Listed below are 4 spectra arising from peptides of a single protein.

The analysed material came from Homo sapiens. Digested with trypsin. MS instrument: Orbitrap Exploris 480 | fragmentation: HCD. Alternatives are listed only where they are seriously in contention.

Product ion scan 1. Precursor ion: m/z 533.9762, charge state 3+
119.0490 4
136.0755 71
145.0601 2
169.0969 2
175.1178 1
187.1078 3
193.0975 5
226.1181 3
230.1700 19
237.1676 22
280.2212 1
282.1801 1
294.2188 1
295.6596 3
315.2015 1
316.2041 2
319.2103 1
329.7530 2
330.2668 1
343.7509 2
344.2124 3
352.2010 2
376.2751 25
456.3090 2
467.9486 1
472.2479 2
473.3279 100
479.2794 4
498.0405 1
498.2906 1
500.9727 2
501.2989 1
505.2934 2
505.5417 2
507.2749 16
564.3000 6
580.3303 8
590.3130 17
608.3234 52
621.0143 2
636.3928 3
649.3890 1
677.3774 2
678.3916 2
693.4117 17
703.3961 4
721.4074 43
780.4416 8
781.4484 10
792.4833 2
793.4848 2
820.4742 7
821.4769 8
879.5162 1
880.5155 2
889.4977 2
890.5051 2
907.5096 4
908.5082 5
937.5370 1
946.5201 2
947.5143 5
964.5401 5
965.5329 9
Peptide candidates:
1. (tmt)-GGYTLVSGYPK(tmt) - 99%
Peaks accounted for:
376.2751: y1
473.3279: y2
237.1676: y2++
636.3928: y3
693.4117: y4
780.4416: y5
879.5162: y6
344.2124: b2
507.2749: b3
608.3234: b4
721.4074: b5
820.4742: b6
907.5096: b7
590.3130: b4-H2O
703.3961: b5-H2O
889.4977: b7-H2O
946.5201: b8-H2O
479.2794: a3
580.3303: a4
792.4833: a6
145.0601: int SG
169.0969: int VS-H2O
187.1078: int VS
136.0755: imm. Y
230.1700: intact tag

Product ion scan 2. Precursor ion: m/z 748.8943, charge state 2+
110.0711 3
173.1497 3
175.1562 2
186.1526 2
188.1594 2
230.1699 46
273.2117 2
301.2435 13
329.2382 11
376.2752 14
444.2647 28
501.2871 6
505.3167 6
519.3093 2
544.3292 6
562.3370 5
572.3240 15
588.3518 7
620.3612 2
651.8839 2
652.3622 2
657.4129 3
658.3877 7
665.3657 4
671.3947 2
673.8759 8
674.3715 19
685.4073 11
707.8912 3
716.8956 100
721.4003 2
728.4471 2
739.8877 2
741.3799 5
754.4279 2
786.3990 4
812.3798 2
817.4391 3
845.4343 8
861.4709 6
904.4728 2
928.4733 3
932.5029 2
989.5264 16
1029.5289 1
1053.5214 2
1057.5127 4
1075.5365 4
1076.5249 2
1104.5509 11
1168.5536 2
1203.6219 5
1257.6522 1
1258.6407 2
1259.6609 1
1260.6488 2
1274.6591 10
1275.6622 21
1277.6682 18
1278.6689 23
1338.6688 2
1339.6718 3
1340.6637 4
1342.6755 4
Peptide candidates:
1. (tmt)-VDGALC(cam)M(ox)EK(tmt) - 99%
Peaks accounted for:
376.2752: y1
505.3167: y2
812.3798: y4
1053.5214: y7
1168.5536: y8
329.2382: b1
444.2647: b2
501.2871: b3
572.3240: b4
685.4073: b5
845.4343: b6
588.3518: y3-CH4SO
861.4709: y5-CH4SO
932.5029: y6-CH4SO
989.5264: y7-CH4SO
1104.5509: y8-CH4SO
928.4733: b7-CH4SO
1057.5127: b8-CH4SO
301.2435: a1
544.3292: a4
657.4129: a5
817.4391: a6
716.8956: precursor-CH4SO++
739.8877: precursor-H2O++
230.1699: intact tag

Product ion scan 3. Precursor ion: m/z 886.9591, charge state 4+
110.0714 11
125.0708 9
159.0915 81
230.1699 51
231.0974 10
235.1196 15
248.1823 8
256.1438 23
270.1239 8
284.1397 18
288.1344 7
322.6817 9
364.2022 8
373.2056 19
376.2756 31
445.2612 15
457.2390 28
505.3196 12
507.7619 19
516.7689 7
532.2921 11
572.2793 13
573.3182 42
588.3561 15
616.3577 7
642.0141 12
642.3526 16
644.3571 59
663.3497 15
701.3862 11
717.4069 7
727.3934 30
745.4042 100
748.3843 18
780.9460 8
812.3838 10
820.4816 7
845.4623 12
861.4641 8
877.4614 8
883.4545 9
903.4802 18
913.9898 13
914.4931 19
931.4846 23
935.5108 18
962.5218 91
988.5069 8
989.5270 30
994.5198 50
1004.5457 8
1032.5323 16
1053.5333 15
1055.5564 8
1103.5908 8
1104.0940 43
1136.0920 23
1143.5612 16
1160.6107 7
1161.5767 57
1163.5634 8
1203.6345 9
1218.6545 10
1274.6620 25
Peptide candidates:
1. (tmt)-SGAQATWTELPWPHEK(tmt)VDGALC(cam)M(ox)EK(tmt) - 99%
Peaks accounted for:
376.2756: y1
505.3196: y2
812.3838: y4
1053.5333: y7
877.4614: y11++
994.5198: y13++
663.3497: y13+++
1136.0920: y15++
445.2612: b3
573.3182: b4
644.3571: b5
745.4042: b6
931.4846: b7
1032.5323: b8
1161.5767: b9
1274.6620: b10
588.3561: y3-CH4SO
748.3843: y4-CH4SO
989.5270: y7-CH4SO
845.4623: y11-CH4SO++
962.5218: y13-CH4SO++
1104.0940: y15-CH4SO++
727.3934: b6-H2O
1143.5612: b9-H2O
616.3577: a5
717.4069: a6
231.0974: int TE
235.1196: int PH
256.1438: int PW-CO
270.1239: int TW-H2O
284.1397: int PW
288.1344: int TW
935.5108: int PHEK(tmt)VD
1004.5457: int PWPHEK(tmt)
110.0714: imm. H
159.0915: imm. W
230.1699: intact tag

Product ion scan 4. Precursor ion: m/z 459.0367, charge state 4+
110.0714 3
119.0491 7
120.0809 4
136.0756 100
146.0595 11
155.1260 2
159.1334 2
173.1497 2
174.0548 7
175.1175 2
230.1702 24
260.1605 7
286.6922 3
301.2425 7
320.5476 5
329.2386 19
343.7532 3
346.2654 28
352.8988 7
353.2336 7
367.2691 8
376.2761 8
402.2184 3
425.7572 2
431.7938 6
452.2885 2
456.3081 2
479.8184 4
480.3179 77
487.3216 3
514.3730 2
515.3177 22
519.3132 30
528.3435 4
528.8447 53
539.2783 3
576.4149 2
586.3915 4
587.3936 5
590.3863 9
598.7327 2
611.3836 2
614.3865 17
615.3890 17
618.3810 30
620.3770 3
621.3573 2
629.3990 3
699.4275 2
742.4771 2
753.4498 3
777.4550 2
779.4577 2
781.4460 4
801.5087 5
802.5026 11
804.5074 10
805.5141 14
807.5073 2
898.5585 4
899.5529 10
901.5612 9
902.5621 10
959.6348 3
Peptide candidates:
1. (tmt)-VWVYPPEK(tmt)K(tmt) - 99%
Peaks accounted for:
376.2761: y1
367.2691: y2++
431.7938: y3++
959.6348: y4
480.3179: y4++
320.5476: y4+++
528.8447: y5++
352.8988: y5+++
329.2386: b1
515.3177: b2
614.3865: b3
777.4550: b4
301.2425: a1
487.3216: a2
586.3915: a3
136.0756: imm. Y
230.1702: intact tag
353.2336: y5+++ isotope

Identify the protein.
Hemopexin (HPX, P02790).

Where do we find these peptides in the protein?
VWVYPPEKK (116-124), GGYTLVSGYPK (333-343), SGAQATWTELPWPHEKVDGALCMEK (387-411), VDGALCMEK (403-411).

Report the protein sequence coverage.
The peptides cover 45 of the 462 residues, i.e. 10%.